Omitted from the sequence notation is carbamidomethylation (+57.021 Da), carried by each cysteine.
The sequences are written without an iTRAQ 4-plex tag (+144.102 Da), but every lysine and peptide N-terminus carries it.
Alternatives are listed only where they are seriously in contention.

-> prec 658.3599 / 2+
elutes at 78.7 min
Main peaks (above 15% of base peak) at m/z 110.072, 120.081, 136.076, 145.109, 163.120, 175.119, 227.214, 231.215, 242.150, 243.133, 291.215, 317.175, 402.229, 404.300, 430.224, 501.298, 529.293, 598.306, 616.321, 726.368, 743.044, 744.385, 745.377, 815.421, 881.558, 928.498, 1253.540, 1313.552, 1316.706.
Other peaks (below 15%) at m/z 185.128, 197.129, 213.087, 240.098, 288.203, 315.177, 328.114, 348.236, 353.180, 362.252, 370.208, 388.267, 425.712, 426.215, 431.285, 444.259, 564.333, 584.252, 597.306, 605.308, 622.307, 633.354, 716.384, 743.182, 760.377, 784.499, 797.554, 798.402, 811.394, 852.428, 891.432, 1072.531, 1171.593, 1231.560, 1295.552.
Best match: VTMEFCLK
Est. probability: 0.90
Modified residues: only the fixed ones
Elemental formula: C53[13C]6H98N12[15N]2O15S2
Theoretical neutral mass: 1314.6920 Da
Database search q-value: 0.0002
Residues whose order the peaks leave open: T2-E4
Annotated peaks:
120.081  immonium F
145.109  whole tag
291.215  y1
404.300  y2
564.333  y3
605.308  b4
1072.531  y7

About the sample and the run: The sample comes from Neisseria gonorrhoeae. The study compares the whole-cell proteomes of three extended-spectrum cephalosporin-resistant Neisseria gonorrhoeae clinical isolates with the susceptible reference strain ATCC 49226 to explore resistance mechanisms. All four strains were labelled with iTRAQ 4plex, mixed, and fractionated by high-pH reversed-phase chromatography before low-pH nano-LC-MS/MS. Proteolysis: trypsin. For these measurements the instrument was Q Exactive.